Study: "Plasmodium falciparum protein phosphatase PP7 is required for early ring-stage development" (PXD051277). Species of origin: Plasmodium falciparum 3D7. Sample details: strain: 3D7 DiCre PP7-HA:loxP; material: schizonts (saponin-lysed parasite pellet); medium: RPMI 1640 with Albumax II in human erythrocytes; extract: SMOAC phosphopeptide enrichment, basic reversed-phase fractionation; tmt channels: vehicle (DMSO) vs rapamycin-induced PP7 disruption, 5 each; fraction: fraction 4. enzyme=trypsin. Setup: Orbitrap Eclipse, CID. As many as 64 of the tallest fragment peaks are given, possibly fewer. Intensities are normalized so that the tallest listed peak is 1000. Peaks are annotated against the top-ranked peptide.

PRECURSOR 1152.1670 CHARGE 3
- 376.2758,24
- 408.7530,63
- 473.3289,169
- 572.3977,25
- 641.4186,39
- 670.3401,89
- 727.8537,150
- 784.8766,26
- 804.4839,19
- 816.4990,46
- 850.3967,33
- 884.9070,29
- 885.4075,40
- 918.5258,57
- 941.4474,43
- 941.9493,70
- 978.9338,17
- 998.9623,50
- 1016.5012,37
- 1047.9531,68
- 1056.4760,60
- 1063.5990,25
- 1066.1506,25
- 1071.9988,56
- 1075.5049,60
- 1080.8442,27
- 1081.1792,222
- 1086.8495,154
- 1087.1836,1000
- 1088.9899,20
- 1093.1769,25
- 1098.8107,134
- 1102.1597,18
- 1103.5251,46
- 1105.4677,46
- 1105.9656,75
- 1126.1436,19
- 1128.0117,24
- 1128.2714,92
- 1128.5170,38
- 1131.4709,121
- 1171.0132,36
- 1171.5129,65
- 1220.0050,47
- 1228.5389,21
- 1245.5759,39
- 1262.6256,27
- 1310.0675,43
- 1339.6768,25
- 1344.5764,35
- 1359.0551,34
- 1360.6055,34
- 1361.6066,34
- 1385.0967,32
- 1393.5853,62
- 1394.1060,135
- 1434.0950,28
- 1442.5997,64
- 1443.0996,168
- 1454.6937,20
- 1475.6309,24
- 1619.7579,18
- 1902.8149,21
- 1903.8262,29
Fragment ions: 376.28: y1 +K[TMT6plex] | 473.33: y2 +P | 572.40: y3 +V | 1016.50: y6 +NYS[Phospho] | 1245.58: y8 +ND | 1360.61: y9 +D | 1475.63: y10 +D | 816.50: b3 +[TMT6plex]-K[TMT6plex]ND | 408.75: b3^2 | 1339.68: b7 | 670.34: b7^2 | 1454.69: b8 +D | 727.85: b8^2 | 784.88: b9^2 +N | 850.40: b10^2 +M | 1047.95: b13^2 +S[Phospho]ID | 1105.47: b14^2 +D | 1220.01: b16^2 +ND | 641.42: y4-H3PO4 | 804.48: y5-H3PO4 | 918.53: y6-H3PO4 | 1228.54: y8-NH3 | 1262.63: y9-H3PO4 | 1902.81: y14-H3PO4 | 884.91: b11-H3PO4^2 | 941.45: b12-H3PO4^2 | 998.96: b13-H3PO4^2 | 1056.48: b14-H3PO4^2 | 1171.01: b16-H3PO4^2 | 1442.60: b20-H3PO4^2 | 885.41: b11-H3PO4^2 iso1 | 941.95: b12-H3PO4^2 iso1 | 1105.97: b14^2 iso1 | 1171.51: b16-H3PO4^2 iso1 | 1361.61: y9 iso1 | 1443.10: b20-H3PO4^2 iso1 | 1903.83: y14-H3PO4 iso1
Suggested sequence: [TMT6plex]-K[TMT6plex]NDNYMDDNMS[Phospho]IDDNDNYS[Phospho]VPK[TMT6plex]
Confidence: confident, 99%
Molecular formula: C130[13C]12H221N32[15N]3O56P2S2 | Monoisotopic mass: 3453.4752 Da | Mass error: +1.2 ppm | Matched intensity: 43% | Backbone bonds with an ion: 12 of 21 | Protein match: RNA-binding protein, putative (PF3D7_0605100, C6KSP9) | Precursor neutral mass: 3453.479 Da